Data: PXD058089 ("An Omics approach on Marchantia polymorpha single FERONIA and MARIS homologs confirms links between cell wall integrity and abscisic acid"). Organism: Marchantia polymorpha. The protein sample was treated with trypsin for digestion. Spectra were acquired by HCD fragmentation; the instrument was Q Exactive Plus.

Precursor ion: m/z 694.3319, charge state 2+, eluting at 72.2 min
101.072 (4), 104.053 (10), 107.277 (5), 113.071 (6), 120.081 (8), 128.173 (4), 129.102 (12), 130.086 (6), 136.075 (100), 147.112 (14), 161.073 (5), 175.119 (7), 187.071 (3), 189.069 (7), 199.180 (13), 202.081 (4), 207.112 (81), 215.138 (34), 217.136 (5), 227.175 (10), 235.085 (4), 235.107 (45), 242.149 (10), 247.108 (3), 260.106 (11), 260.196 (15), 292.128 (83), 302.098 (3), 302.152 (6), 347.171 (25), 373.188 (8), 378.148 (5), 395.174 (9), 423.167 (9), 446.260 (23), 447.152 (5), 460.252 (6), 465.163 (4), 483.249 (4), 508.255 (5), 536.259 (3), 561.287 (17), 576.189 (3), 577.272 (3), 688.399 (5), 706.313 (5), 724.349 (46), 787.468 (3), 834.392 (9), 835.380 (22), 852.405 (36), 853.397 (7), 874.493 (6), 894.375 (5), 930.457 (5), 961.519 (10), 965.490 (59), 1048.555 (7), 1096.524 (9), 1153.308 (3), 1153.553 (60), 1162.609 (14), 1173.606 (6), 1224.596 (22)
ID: YAGMLQYDGELK (99%)
Modified residues: none; Elemental formula: C62H94N14O20S; Calculated monoisotopic mass: 1386.6490 Da; Explained intensity: 76%; Bond coverage: 10 of 11
Assignments:
101.072 4 immonium Q
104.053 10 immonium M
107.277 5 unknown
113.071 6 unknown
120.081 8 unknown
128.173 4 unknown
129.102 12 y1-H2O+
130.086 6 y1-NH3+
136.075 100 immonium Y
147.112 14 y1+
161.073 5 int. GM-CO
175.119 7 unknown
187.071 3 int. GE
189.069 7 int. GM
199.180 13 unknown
202.081 4 unknown
207.112 81 a2+
215.138 34 unknown
217.136 5 unknown
227.175 10 unknown
235.085 4 unknown
235.107 45 b2+
242.149 10 int. LQ
247.108 3 unknown
260.106 11 int. AGM
260.196 15 y2+
292.128 83 b3+
302.098 3 int. DGE
302.152 6 int. GML
347.171 25 unknown
373.188 8 int. MLQ
378.148 5 unknown
395.174 9 a4+
423.167 9 b4+
446.260 23 y4+
447.152 5 unknown
460.252 6 unknown
465.163 4 int. YDGE
483.249 4 y8++
508.255 5 unknown
536.259 3 unknown
561.287 17 y5+
576.189 3 unknown
577.272 3 unknown
688.399 5 unknown
706.313 5 unknown
724.349 46 y6+
787.468 3 unknown
834.392 9 y7-H2O+
835.380 22 y7-NH3+
852.405 36 y7+
853.397 7 unknown
874.493 6 unknown
894.375 5 unknown
930.457 5 unknown
961.519 10 unknown
965.490 59 y8+
1048.555 7 unknown
1096.524 9 y9+
1153.308 3 unknown
1153.553 60 y10+
1162.609 14 unknown
1173.606 6 unknown
1224.596 22 y11+
Likely also present: ILNSSSVTELAVR (2+), giving y1+ 175.119; b2+ 227.175; y6+ 688.399; y7+ 787.468; y8+ 874.493; y10+ 1048.555; y11+ 1162.609